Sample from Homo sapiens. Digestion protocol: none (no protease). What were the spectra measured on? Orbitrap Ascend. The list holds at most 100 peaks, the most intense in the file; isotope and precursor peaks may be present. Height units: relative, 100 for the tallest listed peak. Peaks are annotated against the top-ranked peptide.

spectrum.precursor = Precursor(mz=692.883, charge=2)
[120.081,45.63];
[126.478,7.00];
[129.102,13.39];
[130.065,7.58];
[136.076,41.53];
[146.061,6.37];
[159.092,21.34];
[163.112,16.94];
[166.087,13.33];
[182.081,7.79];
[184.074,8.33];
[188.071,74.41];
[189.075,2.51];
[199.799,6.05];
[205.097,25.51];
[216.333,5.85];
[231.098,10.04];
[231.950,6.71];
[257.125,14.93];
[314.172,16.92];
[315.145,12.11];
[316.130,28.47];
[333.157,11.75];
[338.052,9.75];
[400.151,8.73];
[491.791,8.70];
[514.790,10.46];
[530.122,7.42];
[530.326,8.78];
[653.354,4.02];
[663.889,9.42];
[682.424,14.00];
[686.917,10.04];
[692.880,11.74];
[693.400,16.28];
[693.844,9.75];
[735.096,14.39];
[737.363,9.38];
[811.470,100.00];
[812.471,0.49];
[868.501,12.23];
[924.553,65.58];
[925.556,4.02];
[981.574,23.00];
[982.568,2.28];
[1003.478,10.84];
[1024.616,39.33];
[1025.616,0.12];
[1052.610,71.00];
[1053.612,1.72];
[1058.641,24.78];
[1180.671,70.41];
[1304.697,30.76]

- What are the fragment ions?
  b7 = 811.47 | b10 = 1052.61 | b11 = 1180.67 | b8 = 924.55 | a10 = 1024.62 | y2-NH3 = 316.13 | y1 = 205.10 | b9 = 981.57 | W immonium = 159.09 | internal-GAQ = 257.13 | b6 = 682.42 | y2-H2O = 315.15 | y2 = 333.16 | prec 2+ = 692.88 | b8 isotope = 925.56 | b9 isotope = 982.57 | b10 isotope = 1053.61 | b7 isotope = 812.47 | a10 isotope = 1025.62

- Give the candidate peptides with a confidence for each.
  * LARDILEIGAQW, very strong